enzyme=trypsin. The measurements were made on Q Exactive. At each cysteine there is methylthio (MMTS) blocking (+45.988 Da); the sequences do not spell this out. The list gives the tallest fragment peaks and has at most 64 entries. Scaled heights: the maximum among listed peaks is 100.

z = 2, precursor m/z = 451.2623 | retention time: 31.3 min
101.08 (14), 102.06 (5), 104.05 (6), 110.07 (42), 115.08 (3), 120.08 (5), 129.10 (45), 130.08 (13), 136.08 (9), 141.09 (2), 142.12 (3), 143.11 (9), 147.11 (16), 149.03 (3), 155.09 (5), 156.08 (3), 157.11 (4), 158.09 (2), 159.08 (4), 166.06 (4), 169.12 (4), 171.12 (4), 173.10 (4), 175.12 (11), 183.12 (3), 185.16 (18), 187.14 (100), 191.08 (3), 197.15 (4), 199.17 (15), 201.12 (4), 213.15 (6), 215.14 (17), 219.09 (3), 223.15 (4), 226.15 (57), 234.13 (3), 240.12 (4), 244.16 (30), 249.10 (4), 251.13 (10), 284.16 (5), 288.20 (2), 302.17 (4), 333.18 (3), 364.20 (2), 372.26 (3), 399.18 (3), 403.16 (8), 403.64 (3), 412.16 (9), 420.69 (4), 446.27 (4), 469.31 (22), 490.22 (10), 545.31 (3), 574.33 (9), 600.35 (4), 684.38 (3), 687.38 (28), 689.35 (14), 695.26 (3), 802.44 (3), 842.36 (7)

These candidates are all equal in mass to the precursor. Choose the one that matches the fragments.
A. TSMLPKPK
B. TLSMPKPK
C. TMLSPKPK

It is B, TLSMPKPK.

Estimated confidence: 98%
Labelled peaks: 104.05 [imm M], 187.14 [a2+], 215.14 [b2+], 226.15 [y2-H2O+], 244.16 [y2+], 284.16 [b3-H2O+], 302.17 [b3+], 372.26 [y3+], 469.31 [y4+], 600.35 [y5+], 687.38 [y6+]